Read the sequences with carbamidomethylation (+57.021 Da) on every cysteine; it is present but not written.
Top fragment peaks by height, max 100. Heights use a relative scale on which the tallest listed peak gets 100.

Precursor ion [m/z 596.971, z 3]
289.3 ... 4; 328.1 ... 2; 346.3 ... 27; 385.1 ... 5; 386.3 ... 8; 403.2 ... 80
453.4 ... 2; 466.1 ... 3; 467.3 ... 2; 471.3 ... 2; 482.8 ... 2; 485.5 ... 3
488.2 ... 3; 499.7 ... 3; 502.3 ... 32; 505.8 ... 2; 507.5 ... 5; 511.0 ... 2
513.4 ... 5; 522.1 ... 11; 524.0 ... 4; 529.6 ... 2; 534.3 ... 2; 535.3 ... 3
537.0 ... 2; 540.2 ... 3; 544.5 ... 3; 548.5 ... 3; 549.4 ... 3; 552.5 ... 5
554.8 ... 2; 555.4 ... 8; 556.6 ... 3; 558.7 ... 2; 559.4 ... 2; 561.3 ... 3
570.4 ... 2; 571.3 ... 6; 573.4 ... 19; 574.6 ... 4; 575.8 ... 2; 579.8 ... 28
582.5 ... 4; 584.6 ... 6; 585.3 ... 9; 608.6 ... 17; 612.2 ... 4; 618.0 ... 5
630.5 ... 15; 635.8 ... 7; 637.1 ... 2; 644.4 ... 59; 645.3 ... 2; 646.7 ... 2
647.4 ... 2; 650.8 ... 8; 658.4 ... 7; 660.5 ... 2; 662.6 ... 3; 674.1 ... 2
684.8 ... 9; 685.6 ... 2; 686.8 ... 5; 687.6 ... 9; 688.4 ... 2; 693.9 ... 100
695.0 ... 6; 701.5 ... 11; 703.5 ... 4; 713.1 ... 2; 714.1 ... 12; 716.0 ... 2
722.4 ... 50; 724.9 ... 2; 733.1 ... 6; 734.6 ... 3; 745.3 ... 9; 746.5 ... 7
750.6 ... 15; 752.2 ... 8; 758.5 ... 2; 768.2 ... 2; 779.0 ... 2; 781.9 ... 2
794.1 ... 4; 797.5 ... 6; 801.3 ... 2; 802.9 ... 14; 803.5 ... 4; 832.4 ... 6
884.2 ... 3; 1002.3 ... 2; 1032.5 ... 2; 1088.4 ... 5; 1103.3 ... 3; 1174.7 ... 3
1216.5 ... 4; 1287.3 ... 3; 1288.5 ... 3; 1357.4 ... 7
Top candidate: AIAEGLGNASGFGAAVGGNR
Assignment confidence: 0.99
Other contenders: none
Calculated mass: 1787.8915 Da
Bond coverage: 12 of 19
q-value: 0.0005
Taxon: Nephila pilipes
Precursor neutral mass: 1787.891 Da
Cleavage: one end was not made by the enzyme
Residues the ladder does not order: A1-I2, A3-L6, G7-A9, N19-R20
Interpreted peaks: 289.3 y2 | 346.3 y3 | 403.2 y4 | 502.3 y5 | 573.4 y6 | 644.4 y7 | 701.5 y8 | 453.4 y10++ | 618.0 y14++ | 802.9 y18++ | 555.4 b6 | 797.5 b9 | 471.3 b11++ | 693.9 b16++ | 722.4 b17++ | 386.3 y4-NH3 | 684.8 b16-H2O++ | 574.6 y6 M+1 | 645.3 y7 M+1

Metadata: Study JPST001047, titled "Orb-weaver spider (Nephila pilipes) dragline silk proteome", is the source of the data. Organism(s): Nephila pilipes. The sample: material: dragline silk. Proteins were subjected to digestion with trypsin. Acquisition instrument: LTQ Orbitrap. Low-resolution MS/MS; allow 0.5 m/z on fragment masses.